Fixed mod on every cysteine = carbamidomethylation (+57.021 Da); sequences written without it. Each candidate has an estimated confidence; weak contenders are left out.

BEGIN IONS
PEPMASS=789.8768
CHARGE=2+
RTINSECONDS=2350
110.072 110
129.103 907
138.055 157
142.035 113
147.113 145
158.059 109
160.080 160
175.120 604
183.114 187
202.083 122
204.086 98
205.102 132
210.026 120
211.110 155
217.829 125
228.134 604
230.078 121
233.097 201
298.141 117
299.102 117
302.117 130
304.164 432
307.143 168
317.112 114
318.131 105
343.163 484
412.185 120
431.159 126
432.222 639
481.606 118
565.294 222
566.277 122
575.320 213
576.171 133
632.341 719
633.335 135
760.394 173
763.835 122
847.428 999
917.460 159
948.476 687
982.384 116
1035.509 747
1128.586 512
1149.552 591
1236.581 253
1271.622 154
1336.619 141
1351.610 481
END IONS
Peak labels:
175.120: y1 +R
304.164: y2 +E
432.222: y3 +Q
632.341: y5 +SL
760.394: y6 +Q
847.428: y7 +S
948.476: y8 +T
1035.509: y9 +S
1149.552: y10 +N
1236.581: y11 +S
1351.610: y12 +D
228.134: b2 +LN
343.163: b3 +D
566.277: y10-H2O++
211.110: b2-NH3
412.185: b4-H2O
202.083: internal SN
230.078: internal ND
299.102: internal NDS-H2O
317.112: internal NDS
Best hit: LNDSNSTSQSLQER [99%]
Molecular formula: C61H103N21O28
Explained intensity: 61%
Species: Nematostella vectensis
Residues the ladder does not order: L1-N2, S10-L11

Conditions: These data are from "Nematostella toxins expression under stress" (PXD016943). The sample derives from Nematostella vectensis. Sample details: material: whole polyps (3 females pooled); strain: North Carolina population; treatment: control (20 °C, normal conditions). Peptides were generated by digestion with trypsin. Tandem mass spectra were obtained on Q Exactive by means of HCD fragmentation.